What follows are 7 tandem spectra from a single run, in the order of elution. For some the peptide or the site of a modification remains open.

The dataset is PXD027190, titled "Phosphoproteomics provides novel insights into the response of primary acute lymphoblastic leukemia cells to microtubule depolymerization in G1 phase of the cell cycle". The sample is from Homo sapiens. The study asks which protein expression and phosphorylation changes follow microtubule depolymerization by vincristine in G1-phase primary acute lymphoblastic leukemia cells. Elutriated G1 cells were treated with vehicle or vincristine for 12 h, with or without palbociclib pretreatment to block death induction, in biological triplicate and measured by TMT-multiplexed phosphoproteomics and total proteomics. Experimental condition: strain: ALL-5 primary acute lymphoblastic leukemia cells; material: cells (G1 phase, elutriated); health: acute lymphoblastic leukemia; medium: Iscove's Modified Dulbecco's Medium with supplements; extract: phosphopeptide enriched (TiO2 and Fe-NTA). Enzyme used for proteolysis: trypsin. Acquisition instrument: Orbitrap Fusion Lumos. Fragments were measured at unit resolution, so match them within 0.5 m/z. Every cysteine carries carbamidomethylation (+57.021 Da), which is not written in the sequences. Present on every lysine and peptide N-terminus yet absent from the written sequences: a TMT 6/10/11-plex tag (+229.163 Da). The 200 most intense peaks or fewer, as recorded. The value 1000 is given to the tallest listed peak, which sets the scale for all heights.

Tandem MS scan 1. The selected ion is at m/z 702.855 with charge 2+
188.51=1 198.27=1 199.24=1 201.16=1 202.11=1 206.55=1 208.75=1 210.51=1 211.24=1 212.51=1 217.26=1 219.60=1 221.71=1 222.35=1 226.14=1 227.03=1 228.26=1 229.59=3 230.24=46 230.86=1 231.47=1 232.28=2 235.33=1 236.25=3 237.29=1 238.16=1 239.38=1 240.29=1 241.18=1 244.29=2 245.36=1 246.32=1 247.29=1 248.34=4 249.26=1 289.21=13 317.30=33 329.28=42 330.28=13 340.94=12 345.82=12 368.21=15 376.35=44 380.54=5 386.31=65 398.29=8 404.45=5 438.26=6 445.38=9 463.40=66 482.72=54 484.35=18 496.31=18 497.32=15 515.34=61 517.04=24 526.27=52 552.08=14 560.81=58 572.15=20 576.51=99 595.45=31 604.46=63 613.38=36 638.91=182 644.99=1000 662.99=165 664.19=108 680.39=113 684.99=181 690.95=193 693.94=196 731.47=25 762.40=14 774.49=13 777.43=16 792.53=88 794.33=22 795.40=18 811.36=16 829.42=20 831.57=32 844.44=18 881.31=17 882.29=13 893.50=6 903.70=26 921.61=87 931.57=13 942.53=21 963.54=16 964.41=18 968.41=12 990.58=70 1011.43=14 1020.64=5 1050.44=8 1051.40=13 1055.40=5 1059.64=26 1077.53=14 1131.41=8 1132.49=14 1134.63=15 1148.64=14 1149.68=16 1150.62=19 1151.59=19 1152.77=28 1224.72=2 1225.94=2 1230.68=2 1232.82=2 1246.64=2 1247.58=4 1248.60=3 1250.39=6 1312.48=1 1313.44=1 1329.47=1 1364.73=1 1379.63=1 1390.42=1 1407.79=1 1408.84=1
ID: SS[Phospho]ESELSK (confidence 90%) or S[Phospho]SESELSK (confidence 5%)
Too few site-determining ions to place the modification firmly.
Share of listed intensity explained: 24% | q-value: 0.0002 | Neutral mass: 1403.695 Da
Fragment ions (best match): 317.30 b1; 376.35 y1; 386.31 b2-H3PO4; 463.40 y2; 515.34 b3-H3PO4; 576.51 y3; 595.45 b3-H2O; 613.38 b3; 693.94 precursor-H2O²⁺; 731.47 b5-H3PO4; 792.53 y5; 903.70 y6-H2O; 921.61 y6; 931.57 b7-H3PO4; 942.53 b6; 990.58 y7-H3PO4

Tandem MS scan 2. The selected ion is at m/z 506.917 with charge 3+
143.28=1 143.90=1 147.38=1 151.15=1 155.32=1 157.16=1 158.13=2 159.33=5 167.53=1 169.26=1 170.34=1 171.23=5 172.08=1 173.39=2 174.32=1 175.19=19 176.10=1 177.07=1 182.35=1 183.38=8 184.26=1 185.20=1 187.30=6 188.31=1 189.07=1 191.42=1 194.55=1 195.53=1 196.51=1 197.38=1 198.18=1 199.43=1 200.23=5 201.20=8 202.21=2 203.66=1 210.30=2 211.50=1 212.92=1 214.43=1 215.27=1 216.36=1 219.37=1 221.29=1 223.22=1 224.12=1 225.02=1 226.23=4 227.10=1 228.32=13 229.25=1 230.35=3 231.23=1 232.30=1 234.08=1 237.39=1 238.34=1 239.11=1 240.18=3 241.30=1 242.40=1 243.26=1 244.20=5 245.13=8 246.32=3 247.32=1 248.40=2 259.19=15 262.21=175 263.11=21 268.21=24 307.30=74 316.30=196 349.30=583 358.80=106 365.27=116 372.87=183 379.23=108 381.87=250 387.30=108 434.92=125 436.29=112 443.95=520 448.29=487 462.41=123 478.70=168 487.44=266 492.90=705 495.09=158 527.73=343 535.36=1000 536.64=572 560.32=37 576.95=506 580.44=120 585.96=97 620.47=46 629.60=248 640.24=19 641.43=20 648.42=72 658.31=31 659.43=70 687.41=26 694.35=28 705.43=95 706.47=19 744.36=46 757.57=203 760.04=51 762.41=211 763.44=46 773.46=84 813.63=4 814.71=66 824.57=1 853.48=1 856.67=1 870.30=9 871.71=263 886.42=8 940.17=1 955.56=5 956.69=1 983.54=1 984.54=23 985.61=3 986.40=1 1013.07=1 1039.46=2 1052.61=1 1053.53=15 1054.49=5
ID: SS[Phospho]SSVGGLSVSSR (confidence 40%) or S[Phospho]SSSVGGLSVSSR (confidence 25%) or SSS[Phospho]SVGGLSVSSR (confidence 25%) or SSSS[Phospho]VGGLSVSSR (confidence 10%)
Too few site-determining ions to place the modification firmly.
Neutral mass: 1517.729 Da
Fragment ions (best match): 262.21 y2; 268.21 y5²⁺; 349.30 y3; 358.80 b6-H3PO4²⁺; 372.87 y8-H2O²⁺; 379.23 b5²⁺; 381.87 y8²⁺; 387.30 b7-H3PO4²⁺; 436.29 b7²⁺; 443.95 b8-H3PO4²⁺; 448.29 y4; 487.44 b9-H3PO4²⁺; 492.90 b8²⁺; 535.36 y5; 536.64 b9²⁺; 560.32 b4-H3PO4; 576.95 b10-H2O²⁺; 580.44 b11-H3PO4²⁺; 585.96 b10²⁺; 620.47 b11-H2O²⁺; 629.60 b11²⁺; 648.42 y6; 658.31 b4; 659.43 b5-H3PO4; 687.41 y7-H2O; 705.43 y7; 706.47 y7+i; 757.57 b5; 762.41 y8; 763.44 y8+i; 773.46 b7-H3PO4; 984.54 b8; 985.61 b8+i

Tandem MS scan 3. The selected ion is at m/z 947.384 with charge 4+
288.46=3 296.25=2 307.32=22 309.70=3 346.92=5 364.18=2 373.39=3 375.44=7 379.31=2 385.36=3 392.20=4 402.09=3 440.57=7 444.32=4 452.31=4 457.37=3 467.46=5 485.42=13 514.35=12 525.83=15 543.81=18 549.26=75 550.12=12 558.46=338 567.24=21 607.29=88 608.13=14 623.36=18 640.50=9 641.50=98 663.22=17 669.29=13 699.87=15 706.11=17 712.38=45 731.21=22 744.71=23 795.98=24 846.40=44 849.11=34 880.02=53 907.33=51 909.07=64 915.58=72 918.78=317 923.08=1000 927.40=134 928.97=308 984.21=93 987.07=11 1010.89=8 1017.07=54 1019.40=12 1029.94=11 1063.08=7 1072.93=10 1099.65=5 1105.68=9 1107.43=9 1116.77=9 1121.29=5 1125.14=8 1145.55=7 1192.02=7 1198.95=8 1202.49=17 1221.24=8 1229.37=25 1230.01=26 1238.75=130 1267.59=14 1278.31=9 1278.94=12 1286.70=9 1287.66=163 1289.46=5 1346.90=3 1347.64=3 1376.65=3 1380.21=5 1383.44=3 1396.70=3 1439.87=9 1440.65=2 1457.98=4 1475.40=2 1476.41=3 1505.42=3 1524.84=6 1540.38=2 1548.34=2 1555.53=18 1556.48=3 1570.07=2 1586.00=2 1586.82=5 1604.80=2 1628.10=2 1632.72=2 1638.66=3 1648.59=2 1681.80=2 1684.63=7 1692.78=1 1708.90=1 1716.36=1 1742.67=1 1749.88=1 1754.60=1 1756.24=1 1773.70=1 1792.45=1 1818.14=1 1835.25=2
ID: GPTSS[Phospho]PCEEEGDEGEEDRTSDLRDEASS[Phospho]VTR (confidence 30%) or GPTSS[Phospho]PCEEEGDEGEEDRTSDLRDEAS[Phospho]SVTR (confidence 25%) or GPTS[Phospho]SPCEEEGDEGEEDRTSDLRDEASS[Phospho]VTR (confidence 10%) or GPTSS[Phospho]PCEEEGDEGEEDRTSDLRDEASSVT[Phospho]R (confidence 10%)
Too few site-determining ions to place the modification firmly.
Neutral mass: 3785.507 Da
Fragment ions (best match): 558.46 y10-H3PO4²⁺; 607.29 y10²⁺ or y16-H3PO4³⁺; 641.50 b5-H3PO4; 731.21 y7-H3PO4; 744.71 y19³⁺; 846.40 y8-H3PO4; 923.08 precursor-H3PO4⁴⁺; 984.21 y26-H3PO4³⁺; 1017.07 y26³⁺; 1230.01 b20²⁺; 1238.75 b21-H3PO4²⁺; 1287.66 b21²⁺

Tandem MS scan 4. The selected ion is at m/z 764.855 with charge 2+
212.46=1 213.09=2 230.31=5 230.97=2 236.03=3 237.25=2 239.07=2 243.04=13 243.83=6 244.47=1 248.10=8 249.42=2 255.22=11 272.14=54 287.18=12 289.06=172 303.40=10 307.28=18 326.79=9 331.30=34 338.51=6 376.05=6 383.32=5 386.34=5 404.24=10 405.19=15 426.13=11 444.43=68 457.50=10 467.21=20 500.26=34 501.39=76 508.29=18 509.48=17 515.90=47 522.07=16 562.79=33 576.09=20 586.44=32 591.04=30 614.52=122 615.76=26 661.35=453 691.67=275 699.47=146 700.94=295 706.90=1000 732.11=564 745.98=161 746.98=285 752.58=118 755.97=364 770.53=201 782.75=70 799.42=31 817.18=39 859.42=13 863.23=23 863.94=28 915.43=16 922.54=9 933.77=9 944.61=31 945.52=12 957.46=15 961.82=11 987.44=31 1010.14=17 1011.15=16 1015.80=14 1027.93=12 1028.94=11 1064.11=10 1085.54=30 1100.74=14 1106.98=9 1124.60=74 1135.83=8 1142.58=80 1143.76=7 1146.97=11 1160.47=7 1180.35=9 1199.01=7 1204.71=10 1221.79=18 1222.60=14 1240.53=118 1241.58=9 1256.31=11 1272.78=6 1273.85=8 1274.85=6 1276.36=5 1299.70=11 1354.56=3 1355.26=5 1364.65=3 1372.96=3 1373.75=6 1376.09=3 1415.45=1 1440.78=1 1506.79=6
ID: TLGLSS[Phospho]PCDNR (confidence 80%) or TLGLS[Phospho]SPCDNR (confidence 20%)
Too few site-determining ions to place the modification firmly.
Neutral mass: 1527.695 Da
Fragment ions (best match): 272.14 y2-NH3; 289.06 y2; 331.30 b1; 444.43 b2; 501.39 b3; 586.44 a4; 591.04 y10-H2O²⁺; 614.52 b4; 661.35 y5; 755.97 precursor-H2O²⁺; 770.53 b6-H3PO4; 987.44 y9-H3PO4; 1085.54 y9; 1142.58 b9-H3PO4; 1143.76 b9-H3PO4+i; 1240.53 b9; 1241.58 b9+i

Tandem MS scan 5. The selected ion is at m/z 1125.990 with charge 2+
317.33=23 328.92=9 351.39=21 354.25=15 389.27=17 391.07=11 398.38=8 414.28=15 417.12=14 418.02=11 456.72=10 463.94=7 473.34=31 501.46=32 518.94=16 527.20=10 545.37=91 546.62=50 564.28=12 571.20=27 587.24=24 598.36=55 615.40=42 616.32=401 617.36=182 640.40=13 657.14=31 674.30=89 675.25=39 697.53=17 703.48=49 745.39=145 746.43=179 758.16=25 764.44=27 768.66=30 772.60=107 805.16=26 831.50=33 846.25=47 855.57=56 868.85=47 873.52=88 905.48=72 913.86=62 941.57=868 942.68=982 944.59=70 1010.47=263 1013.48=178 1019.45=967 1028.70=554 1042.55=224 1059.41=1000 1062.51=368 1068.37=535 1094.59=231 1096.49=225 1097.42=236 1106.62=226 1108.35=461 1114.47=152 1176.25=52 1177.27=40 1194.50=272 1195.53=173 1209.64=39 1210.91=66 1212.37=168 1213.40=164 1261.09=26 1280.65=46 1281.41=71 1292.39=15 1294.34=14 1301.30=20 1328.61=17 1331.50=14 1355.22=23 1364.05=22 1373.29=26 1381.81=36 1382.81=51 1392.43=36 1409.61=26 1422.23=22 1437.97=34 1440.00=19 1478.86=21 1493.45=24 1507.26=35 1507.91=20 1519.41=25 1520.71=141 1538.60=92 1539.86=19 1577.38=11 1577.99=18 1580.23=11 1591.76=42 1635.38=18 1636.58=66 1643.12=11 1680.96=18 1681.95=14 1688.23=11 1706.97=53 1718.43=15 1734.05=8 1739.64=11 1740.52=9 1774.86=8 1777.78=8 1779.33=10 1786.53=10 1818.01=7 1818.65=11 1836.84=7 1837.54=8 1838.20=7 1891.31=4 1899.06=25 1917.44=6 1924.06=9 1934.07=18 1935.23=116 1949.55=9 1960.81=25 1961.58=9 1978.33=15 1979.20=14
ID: SPSDSS[Phospho]TAST[Phospho]PVAEQIER (confidence 45%) or SPSDSS[Phospho]TAS[Phospho]TPVAEQIER (confidence 35%) or SPSDSST[Phospho]AST[Phospho]PVAEQIER (confidence 5%) or SPSDSST[Phospho]AS[Phospho]TPVAEQIER (confidence 5%)
Too few site-determining ions to place the modification firmly.
Neutral mass: 2249.965 Da
Fragment ions (best match): 317.33 b1; 473.34 a3; 501.46 b3; 545.37 y4; 598.36 b4-H2O; 616.32 b4; 617.36 b4+i; 674.30 y5; 703.48 b5; 745.39 y6; 772.60 b6-H3PO4; 873.52 b7-H3PO4; 941.57 y8; 944.59 b8-H3PO4; 1042.55 b8; 1209.64 y10; 1212.37 b10-H3PO4; 1280.65 y11; 1381.81 y12; 1836.84 y17-H3PO4

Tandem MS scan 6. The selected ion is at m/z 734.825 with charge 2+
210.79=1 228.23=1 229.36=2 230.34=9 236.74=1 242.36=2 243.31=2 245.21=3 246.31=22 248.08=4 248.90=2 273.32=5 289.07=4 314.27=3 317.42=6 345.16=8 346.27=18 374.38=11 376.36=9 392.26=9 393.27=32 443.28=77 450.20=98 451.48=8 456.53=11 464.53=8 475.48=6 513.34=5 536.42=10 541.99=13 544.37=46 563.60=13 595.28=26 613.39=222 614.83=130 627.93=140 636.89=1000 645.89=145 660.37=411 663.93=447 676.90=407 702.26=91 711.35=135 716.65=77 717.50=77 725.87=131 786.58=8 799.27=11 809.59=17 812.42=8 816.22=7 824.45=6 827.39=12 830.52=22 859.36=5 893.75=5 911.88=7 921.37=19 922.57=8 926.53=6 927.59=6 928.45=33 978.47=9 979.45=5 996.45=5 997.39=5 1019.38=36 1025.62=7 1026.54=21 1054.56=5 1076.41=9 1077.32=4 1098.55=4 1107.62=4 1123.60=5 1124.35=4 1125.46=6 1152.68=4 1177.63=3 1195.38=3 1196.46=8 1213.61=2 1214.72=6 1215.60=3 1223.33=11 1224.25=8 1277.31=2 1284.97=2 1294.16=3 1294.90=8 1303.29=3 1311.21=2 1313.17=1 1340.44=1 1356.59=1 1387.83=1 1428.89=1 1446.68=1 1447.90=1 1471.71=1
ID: SGS[Phospho]TS[Phospho]PLGFAR (confidence 75%) or S[Phospho]GSTS[Phospho]PLGFAR (confidence 20%)
Too few site-determining ions to place the modification firmly.
Neutral mass: 1467.635 Da
Fragment ions (best match): 246.31 y2; 393.27 y3; 443.28 b3-H3PO4; 450.20 y4; 544.37 b4-H3PO4; 660.37 y6; 711.35 b5-H3PO4; 725.87 precursor-H2O²⁺; 830.52 y8-H3PO4; 928.45 y8; 978.47 b8-H3PO4; 979.45 b8-H3PO4+i; 1019.38 b7

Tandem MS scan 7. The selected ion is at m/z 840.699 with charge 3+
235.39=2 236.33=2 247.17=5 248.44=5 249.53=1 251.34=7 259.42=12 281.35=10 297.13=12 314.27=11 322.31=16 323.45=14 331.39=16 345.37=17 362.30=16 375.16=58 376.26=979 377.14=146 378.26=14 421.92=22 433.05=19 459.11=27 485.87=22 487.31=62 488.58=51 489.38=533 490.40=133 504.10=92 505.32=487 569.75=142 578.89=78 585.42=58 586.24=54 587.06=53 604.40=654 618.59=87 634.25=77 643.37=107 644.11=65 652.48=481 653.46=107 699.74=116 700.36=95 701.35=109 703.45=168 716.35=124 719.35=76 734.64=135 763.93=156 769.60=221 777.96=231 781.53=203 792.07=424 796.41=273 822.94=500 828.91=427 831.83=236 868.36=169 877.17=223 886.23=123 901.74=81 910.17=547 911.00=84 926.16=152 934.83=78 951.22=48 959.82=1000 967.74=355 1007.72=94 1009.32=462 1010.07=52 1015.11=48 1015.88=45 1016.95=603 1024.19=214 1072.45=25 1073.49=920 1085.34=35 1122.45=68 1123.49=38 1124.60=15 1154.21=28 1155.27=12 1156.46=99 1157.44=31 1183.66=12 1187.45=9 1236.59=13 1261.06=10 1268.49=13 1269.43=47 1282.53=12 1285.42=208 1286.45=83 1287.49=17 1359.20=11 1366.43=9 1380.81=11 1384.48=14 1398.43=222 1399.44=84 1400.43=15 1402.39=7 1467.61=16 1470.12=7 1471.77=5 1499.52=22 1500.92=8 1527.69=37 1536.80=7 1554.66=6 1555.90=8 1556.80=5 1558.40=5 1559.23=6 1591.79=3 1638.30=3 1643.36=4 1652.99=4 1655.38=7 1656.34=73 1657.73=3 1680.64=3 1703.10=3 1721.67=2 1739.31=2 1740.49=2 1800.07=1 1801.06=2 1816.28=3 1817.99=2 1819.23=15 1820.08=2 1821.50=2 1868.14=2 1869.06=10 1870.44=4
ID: DNQES[Phospho]SDAELS[Phospho]SSEYIK (confidence 45%) or DNQESS[Phospho]DAELS[Phospho]SSEYIK (confidence 25%) or DNQES[Phospho]SDAELSS[Phospho]SEYIK (confidence 20%) or DNQESS[Phospho]DAELSS[Phospho]SEYIK (confidence 10%)
Too few site-determining ions to place the modification firmly.
Neutral mass: 2519.075 Da
Fragment ions (best match): 376.26 y1; 377.14 y1+i; 459.11 b2; 485.87 b6²⁺; 489.38 y2; 490.40 y2+i; 569.75 b8-H2O²⁺ or y8-H3PO4²⁺; 578.89 b8²⁺; 618.59 y8²⁺; 643.37 b9²⁺; 652.48 y3; 653.46 y3+i; 699.74 b10²⁺; 716.35 b4; 734.64 b11-H3PO4²⁺; 777.96 b12-H3PO4²⁺; 781.53 y4; 868.36 y5; 886.23 b14-H3PO4²⁺; 926.16 b14-H2O²⁺; 934.83 b14²⁺; 967.74 y14²⁺; 1024.19 b16-H3PO4²⁺; 1085.34 b7; 1122.45 y7; 1123.49 y7+i; 1156.46 b8; 1157.44 b8+i; 1187.45 b9-H3PO4; 1285.42 b9; 1286.45 b9+i; 1398.43 b10; 1399.44 b10+i; 1467.61 b11-H3PO4